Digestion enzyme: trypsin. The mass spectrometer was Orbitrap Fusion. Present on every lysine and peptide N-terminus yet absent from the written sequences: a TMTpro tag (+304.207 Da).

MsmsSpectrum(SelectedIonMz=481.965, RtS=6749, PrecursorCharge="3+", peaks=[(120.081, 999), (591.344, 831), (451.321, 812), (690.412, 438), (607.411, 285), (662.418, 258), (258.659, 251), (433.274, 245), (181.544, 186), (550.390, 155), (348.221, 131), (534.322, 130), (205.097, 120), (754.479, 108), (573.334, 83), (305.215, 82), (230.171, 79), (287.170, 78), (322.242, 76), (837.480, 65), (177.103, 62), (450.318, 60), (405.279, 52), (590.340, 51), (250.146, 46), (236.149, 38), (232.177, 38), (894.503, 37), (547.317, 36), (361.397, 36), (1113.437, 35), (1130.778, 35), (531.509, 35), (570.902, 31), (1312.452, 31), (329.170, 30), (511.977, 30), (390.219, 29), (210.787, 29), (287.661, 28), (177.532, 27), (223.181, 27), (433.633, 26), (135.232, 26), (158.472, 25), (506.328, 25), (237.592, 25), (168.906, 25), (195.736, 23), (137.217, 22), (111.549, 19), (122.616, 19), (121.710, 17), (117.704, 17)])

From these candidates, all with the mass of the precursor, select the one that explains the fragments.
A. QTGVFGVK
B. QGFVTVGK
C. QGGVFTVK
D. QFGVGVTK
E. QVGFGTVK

A
Matched fragment ions of the b and y series: 10 for A, 4 for B, 5 for C, 2 for D and 4 for E.

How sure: confident, 99%
Fragment matches:
mz,ion
451.321,y1
550.390,y2
607.411,y3
754.479,y4
433.274,b1
534.322,b2
591.344,b3
690.412,b4
837.480,b5
894.503,b6
573.334,b3-H2O
405.279,a1
506.328,a2
662.418,a4
177.103,internal-FG-CO
205.097,internal-FG
120.081,imm. F
305.215,cleaved tag